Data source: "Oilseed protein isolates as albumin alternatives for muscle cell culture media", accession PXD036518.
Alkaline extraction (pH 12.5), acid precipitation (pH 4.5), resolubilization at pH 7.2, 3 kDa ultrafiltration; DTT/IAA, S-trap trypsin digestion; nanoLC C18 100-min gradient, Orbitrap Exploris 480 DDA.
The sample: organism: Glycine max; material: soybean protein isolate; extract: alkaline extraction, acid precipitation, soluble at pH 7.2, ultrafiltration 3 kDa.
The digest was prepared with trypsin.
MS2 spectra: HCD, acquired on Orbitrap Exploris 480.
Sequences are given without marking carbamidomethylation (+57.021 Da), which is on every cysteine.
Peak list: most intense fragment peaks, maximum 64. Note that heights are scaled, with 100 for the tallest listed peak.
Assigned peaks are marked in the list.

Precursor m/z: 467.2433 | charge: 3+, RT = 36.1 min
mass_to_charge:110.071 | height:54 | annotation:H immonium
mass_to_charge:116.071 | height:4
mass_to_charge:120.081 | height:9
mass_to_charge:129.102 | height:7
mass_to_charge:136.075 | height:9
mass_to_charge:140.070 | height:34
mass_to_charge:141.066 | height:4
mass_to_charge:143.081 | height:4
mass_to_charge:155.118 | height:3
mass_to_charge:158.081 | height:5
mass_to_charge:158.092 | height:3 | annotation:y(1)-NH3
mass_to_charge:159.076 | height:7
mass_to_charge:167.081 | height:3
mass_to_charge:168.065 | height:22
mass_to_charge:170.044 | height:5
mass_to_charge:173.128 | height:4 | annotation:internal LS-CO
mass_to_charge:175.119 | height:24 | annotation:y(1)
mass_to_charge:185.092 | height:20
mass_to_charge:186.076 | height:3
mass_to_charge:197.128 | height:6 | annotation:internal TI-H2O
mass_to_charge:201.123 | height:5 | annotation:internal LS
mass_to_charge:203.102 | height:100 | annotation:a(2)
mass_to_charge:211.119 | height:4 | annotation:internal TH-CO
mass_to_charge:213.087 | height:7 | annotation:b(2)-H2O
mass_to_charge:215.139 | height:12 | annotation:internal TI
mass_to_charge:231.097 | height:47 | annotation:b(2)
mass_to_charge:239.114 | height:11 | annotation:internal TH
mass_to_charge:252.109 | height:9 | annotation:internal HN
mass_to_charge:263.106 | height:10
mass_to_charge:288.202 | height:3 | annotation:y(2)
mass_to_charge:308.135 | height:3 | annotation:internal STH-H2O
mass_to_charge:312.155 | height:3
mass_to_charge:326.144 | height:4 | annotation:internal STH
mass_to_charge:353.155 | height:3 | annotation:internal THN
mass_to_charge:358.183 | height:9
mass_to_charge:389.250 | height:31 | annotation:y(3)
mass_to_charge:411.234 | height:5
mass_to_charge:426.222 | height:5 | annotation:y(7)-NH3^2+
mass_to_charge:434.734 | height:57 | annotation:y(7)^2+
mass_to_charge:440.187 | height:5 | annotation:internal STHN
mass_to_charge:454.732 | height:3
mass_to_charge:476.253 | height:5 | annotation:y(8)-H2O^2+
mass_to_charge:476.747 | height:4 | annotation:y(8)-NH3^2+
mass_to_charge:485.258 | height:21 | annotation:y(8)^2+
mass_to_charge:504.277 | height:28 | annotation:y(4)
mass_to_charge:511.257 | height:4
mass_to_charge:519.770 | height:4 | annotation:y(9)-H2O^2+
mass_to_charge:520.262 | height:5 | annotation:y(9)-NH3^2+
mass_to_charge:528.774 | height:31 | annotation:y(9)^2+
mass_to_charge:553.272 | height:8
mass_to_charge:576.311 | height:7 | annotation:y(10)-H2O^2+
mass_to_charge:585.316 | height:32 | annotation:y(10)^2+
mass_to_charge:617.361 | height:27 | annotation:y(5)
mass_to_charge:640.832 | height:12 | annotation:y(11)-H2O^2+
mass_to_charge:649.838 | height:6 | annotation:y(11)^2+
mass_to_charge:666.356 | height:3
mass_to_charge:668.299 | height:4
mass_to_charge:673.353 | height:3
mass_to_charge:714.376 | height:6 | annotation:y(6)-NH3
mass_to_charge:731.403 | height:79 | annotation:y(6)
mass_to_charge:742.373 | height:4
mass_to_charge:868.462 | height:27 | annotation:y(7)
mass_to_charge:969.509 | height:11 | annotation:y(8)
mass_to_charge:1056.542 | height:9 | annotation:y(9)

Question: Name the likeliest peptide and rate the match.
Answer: TELSTHNIDTIR (confidence 0.99)

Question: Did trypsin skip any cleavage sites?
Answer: Missed sites: 0.